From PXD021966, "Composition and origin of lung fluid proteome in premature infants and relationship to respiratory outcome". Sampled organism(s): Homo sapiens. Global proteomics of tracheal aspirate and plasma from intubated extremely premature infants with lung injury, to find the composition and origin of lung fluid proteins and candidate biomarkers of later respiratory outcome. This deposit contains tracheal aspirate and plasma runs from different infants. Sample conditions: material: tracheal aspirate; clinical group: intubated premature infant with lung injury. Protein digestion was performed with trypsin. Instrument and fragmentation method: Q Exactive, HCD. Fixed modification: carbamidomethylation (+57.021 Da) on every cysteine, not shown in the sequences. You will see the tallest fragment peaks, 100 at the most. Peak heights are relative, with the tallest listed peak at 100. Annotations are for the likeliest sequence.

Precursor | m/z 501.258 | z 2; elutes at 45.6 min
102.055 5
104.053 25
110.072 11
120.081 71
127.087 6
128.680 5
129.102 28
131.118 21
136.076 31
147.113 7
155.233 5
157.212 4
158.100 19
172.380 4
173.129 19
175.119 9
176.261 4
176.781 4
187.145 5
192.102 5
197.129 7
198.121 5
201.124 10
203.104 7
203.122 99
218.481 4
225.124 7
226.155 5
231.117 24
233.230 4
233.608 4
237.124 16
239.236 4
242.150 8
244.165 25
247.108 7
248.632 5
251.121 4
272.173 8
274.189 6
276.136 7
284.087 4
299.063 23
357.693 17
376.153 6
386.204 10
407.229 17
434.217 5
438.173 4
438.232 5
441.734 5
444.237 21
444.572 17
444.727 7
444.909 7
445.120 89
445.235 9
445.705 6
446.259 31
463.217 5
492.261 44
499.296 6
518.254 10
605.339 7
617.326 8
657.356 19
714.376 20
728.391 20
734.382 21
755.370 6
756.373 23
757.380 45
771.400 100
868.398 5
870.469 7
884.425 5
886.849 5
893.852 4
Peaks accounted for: 175.119 is y1, 274.189 is y2, 518.254 is y4, 617.326 is y5, 714.376 is y6, 357.693 is y6++, 771.400 is y7, 386.204 is y7++, 870.469 is y8, 231.117 is b2, 251.121 is y4-NH3++, 203.122 is a2, 102.055 is immonium E, 104.053 is immonium M
Potential peptides: {"MVGPVDEVR": "confident"}
PTMs: none; Share of listed intensity explained: 29%; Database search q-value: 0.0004; From protein: Cathepsin D (CTSD, P07339); Location: 301-309; Protein's organism: Homo sapiens; Precursor neutral mass: 1000.501 Da